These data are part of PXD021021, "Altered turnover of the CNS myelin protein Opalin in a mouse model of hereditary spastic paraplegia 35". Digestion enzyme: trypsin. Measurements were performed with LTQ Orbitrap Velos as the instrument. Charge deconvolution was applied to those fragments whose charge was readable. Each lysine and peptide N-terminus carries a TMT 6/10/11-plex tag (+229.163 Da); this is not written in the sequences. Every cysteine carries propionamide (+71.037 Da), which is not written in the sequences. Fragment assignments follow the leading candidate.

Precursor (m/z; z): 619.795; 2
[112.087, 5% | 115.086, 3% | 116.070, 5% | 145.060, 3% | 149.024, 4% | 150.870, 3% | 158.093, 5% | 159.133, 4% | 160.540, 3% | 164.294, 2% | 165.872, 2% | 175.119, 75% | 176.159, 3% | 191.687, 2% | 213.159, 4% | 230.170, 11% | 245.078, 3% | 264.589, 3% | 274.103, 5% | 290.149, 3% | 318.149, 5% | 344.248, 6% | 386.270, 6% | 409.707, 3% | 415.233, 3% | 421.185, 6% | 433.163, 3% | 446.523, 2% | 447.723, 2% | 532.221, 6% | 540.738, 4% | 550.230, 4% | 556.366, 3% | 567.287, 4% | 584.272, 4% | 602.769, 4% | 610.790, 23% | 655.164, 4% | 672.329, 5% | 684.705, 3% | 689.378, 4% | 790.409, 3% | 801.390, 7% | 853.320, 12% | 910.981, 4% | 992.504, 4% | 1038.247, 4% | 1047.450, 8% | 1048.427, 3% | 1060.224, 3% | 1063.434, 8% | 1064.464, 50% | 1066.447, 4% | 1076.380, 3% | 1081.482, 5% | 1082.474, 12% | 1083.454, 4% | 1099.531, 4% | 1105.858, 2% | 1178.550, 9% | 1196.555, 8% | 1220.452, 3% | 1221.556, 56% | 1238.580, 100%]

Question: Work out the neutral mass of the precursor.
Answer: By the relation M = (m/z − 1.00728) × 2, M is 1237.575 Da.

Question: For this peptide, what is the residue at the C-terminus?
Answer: It is arginine (R).

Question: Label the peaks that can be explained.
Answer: 175.119 -> y1 +R, 290.149 -> y2 +D, 421.185 -> y3 +M, 550.230 -> y4 +E, 853.320 -> y6 +CE, 386.270 -> b1 +R, 409.707 -> b4++ +CEE, 1064.464 -> b6 +MD, 158.093 -> y1-NH3, 532.221 -> y4-H2O, 672.329 -> b3-NH3, 801.390 -> b4-NH3, 1047.450 -> b6-NH3, 610.790 -> precursor-H2O++, 1238.580 -> precursor, 112.087 -> imm(R-NH3), 230.170 -> cleaved tag

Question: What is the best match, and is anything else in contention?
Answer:
1. RCEEMDR | 90%